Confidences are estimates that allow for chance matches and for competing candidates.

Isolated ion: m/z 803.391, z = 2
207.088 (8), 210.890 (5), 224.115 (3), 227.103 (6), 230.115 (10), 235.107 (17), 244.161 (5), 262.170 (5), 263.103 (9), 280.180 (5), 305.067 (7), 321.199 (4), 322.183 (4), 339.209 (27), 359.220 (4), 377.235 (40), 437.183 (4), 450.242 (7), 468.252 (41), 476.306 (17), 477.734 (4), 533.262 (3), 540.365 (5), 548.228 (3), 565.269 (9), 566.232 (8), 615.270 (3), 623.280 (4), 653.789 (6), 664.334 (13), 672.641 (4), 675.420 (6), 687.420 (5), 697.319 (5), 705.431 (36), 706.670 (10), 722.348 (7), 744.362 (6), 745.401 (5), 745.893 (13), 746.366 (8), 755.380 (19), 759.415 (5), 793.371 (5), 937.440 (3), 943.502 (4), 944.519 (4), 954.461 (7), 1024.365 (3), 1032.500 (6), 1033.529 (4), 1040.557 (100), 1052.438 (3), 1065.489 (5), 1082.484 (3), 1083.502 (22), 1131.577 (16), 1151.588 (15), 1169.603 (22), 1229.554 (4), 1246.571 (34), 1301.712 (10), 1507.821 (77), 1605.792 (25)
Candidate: S[Phospho]HK[Label:2H(4)]EPPSPADVPEK[Label:2H(4)]
How sure: secure, 99%
Monoisotopic mass: 1604.7687 Da
Share of listed intensity explained: 45%
Cleavages seen: 8 of 13
Taxon: Homo sapiens
Observed mass: 1604.767 Da
Residues whose order the peaks leave open: S1-H2, P6-S7, P8-D10, E13-K14
Peak annotations: b2-H3PO4 207.088, internal EP 227.103, y2-H2O 262.170, y2 280.180, b2 305.067, b3-H3PO4 339.209, y3-H2O 359.220, y3 377.235, b3 437.183, b4-H3PO4 468.252, y4 476.306, b4 566.232, b11^2 615.270, y7 759.415, y9 943.502, b10-H3PO4 1032.500, y10 1040.557, b11-H3PO4 1131.577, y11-H2O 1151.588, y11 1169.603, b11 1229.554, y12 1301.712

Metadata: Derived from Homo sapiens. The proteins underwent trypsin digestion. Measurements were performed with Q Exactive HF-X as the instrument. Charge deconvolution was applied to those fragments whose charge was readable.